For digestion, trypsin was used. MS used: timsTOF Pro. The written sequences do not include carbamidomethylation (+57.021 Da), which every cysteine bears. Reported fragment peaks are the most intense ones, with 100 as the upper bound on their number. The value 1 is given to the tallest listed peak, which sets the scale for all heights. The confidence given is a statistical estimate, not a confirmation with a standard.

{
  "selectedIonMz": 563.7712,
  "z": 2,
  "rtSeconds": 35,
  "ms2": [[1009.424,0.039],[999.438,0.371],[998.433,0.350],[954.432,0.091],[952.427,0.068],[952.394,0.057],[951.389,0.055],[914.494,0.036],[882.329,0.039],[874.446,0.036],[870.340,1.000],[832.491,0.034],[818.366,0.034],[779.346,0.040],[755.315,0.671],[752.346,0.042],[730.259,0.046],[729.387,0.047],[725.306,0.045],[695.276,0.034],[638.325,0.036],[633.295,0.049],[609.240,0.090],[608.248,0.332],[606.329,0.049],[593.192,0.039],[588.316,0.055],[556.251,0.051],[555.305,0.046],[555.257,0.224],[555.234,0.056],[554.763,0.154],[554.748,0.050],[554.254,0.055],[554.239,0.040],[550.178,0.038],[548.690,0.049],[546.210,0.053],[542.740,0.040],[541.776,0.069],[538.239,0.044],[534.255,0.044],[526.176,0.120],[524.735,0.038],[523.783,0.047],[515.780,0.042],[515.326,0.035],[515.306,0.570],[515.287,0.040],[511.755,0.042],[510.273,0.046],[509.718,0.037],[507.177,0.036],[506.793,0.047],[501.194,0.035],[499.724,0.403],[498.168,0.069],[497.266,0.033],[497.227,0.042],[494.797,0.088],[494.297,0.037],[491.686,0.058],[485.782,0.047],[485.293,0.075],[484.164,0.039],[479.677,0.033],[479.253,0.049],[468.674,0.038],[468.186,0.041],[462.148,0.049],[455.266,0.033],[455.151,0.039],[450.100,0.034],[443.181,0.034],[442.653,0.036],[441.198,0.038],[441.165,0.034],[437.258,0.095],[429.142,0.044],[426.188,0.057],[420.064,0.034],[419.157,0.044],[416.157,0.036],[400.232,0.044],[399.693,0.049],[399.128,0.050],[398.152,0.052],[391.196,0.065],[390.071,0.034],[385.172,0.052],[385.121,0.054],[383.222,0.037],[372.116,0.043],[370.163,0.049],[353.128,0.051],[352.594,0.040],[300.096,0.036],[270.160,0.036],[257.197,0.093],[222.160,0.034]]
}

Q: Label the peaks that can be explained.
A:
* 608.248 = y5
* 755.315 = y6 +F
* 870.340 = y7 +D
* 998.433 = y8 +K
* 499.724 = y8(2+)
* 257.197 = b2 +KK
* 606.329 = b5 +DFS
* 952.427 = b8 +CAD
* 588.316 = b5-18
* 554.763 = parent-18(2+)
* 555.257 = parent-17(2+)
* 391.196 = internal KDF
* 999.438 = y8 iso1

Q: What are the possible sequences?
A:
* KKDFSCADR - high

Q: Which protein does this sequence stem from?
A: Uncharacterized protein (XAT740_LOCUS19604, A0A814QXX8, Adineta ricciae), residues 215 to 223 (not unique: other genes encoding it, 6).

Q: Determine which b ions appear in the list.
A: b2, b5 and b8.

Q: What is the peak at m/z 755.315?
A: The identity of the m/z 755.315 peak is y6: the last 6 residues (FSCADR), charge 1+.